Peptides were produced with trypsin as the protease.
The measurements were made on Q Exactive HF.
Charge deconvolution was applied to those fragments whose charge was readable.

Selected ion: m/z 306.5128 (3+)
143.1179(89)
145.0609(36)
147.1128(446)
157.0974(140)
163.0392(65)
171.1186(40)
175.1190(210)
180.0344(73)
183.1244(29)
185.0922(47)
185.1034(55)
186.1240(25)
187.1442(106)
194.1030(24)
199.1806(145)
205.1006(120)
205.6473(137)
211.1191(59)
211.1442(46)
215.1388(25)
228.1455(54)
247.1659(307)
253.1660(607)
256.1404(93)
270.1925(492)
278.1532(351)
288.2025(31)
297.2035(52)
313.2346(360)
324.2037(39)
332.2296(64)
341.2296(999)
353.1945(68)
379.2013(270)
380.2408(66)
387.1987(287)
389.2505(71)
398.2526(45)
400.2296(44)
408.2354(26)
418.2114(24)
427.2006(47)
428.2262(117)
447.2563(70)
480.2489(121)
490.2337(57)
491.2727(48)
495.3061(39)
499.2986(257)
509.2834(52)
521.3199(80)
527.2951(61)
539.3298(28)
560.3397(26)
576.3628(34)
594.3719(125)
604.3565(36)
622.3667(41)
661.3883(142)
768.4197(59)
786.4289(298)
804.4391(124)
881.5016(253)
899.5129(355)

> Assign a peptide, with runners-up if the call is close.
IRAPTTMK [high]

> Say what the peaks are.
y1 147.1128, b3²⁺ 171.1186, internal RA 228.1455, b2-NH3 253.1660, b2 270.1925, y2 278.1532, a3 313.2346, b3-NH3 324.2037, b3 341.2296, y3 379.2013, y4 480.2489, b5-H2O 521.3199, b5 539.3298, b6-H2O 622.3667, y7-H2O 786.4289, y7 804.4391

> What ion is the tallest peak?
The ion b3 accounts for m/z 341.2296: the first 3 residues (IRA), charge 1+.

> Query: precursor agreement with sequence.
The expected m/z is 306.5128, making the error +0.2 ppm.

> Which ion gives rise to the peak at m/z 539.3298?
The peak at m/z 539.3298 is assigned to b5, which represents the first 5 residues (IRAPT), charge 1+.